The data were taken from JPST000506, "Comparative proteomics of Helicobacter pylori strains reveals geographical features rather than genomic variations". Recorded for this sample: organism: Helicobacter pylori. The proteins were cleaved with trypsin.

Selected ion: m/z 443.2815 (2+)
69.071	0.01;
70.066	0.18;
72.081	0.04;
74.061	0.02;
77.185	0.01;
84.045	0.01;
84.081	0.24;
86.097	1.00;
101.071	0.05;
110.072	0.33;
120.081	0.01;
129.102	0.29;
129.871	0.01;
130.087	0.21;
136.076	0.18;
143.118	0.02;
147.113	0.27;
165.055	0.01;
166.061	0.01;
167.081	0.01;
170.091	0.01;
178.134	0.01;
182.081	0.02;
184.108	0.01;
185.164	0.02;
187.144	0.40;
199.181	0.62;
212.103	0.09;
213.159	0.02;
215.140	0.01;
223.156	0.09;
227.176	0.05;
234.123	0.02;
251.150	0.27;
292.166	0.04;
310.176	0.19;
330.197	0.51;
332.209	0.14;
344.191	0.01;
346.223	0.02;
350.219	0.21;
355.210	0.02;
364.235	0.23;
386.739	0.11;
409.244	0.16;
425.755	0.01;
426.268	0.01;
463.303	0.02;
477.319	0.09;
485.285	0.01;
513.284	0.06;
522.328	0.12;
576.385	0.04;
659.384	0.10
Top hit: LIHLVYK 99%
Calculated mass: 884.5484 Da
Precursor mass error: +0.1 ppm
Intensity explained: 83%
Precursor neutral mass: 884.548 Da
Ions assigned:
72.081  V immonium
84.081  K-NH3 immonium
86.097  L/I immonium
110.072  H immonium
129.102  y1-H2O
130.087  y1-NH3
136.076  Y immonium
147.113  y1
185.164  int(LV-CO)
199.181  a2
213.159  int(LV)
223.156  int(IH-CO)
227.176  b2
251.150  int(IH)
292.166  y2-H2O
310.176  y2
330.197  y5 2+
346.223  b3-H2O
350.219  int(HLV)
364.235  b3
386.739  y6 2+
409.244  y3
463.303  int(IHLV)
477.319  b4
513.284  int(HLVY)
522.328  y4
576.385  b5
659.384  y5